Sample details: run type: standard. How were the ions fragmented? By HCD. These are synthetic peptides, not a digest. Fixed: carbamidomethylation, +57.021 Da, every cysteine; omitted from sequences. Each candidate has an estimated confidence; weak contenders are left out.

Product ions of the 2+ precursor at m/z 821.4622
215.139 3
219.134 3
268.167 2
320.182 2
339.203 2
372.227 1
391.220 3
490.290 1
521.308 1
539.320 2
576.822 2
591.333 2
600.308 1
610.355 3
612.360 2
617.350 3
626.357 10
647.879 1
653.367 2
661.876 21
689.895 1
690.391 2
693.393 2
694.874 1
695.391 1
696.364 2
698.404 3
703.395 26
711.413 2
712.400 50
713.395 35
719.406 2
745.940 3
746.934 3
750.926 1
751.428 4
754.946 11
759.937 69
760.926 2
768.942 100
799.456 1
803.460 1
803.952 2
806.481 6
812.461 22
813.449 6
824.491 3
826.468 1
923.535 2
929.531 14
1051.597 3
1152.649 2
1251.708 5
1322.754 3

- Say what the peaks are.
  215.139 -> internal TI | 219.134 -> y2 | 320.182 -> y3 | 339.203 -> internal PLQ | 372.227 -> b3 | 391.220 -> y4 | 490.290 -> y5 | 539.320 -> internal PLQTV | 576.822 -> b10^2 | 591.333 -> y6 | 600.308 -> b5 | 610.355 -> internal PLQTVA | 617.350 -> b11-18^2 | 626.357 -> b11^2 | 653.367 -> b12-17^2 | 661.876 -> b12^2 | 695.391 -> b6-18 | 696.364 -> b6-17 | 703.395 -> b13-18^2 | 712.400 -> b13^2 | 713.395 -> b6 | 759.937 -> b14-18^2 | 768.942 -> b14^2 | 812.461 -> prec-18^2 | 923.535 -> b8 | 929.531 -> y9 | 1051.597 -> b9 | 1152.649 -> b10 | 1251.708 -> b11 | 1322.754 -> b12

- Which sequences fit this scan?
  KKDNNIPLQTVATIS
Estimated probability: 99%